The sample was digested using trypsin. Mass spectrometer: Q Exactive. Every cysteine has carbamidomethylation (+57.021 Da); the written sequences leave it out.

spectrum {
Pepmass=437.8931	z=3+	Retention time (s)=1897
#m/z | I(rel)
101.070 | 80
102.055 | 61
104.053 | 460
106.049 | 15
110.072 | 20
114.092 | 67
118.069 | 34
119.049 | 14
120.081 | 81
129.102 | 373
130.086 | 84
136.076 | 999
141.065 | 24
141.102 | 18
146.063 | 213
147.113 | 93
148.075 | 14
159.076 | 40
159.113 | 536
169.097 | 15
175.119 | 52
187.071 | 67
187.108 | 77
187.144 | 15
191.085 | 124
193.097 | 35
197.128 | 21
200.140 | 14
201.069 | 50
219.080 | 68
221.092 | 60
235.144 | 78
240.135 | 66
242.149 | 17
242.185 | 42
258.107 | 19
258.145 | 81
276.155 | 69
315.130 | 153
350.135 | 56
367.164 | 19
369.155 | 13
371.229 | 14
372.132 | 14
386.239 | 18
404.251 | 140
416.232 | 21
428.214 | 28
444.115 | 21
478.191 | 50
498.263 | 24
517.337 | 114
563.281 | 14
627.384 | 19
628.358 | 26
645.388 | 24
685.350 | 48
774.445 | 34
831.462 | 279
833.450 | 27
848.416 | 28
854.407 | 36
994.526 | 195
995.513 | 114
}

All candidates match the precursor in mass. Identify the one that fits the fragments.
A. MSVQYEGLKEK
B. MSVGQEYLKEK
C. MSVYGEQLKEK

The peptide is MSVYGEQLKEK (C). Matched b and y ions stand at 6 for A, 6 for B and 10 for C.

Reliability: confident, 99%
Peak assignments:
136.076 immonium Y
159.113 internal SV-CO
104.053 immonium M
129.102 y_1-H2O+
831.462 y_7+
994.526 y_8+
315.130 internal GEQ
404.251 y_3+
191.085 a_2+
517.337 y_4+
147.113 y_1+
130.086 y_1-NH3+
258.145 y_2-H2O+
101.070 immonium Q
187.108 internal SV
276.155 y_2+
219.080 b_2+
187.071 internal GE
102.055 immonium E
221.092 internal YG
350.135 internal YGE
478.191 internal YGEQ
201.069 b_2-H2O+
242.185 internal LK
159.076 internal GE-CO
193.097 internal YG-CO
774.445 y_6+
428.214 internal GEQL
628.358 y_5-NH3+
645.388 y_5+
416.232 y_7++
258.107 internal EQ
627.384 y_5-H2O+
386.239 y_3-H2O+
242.149 internal QL
169.097 internal SV-H2O
371.229 internal LKE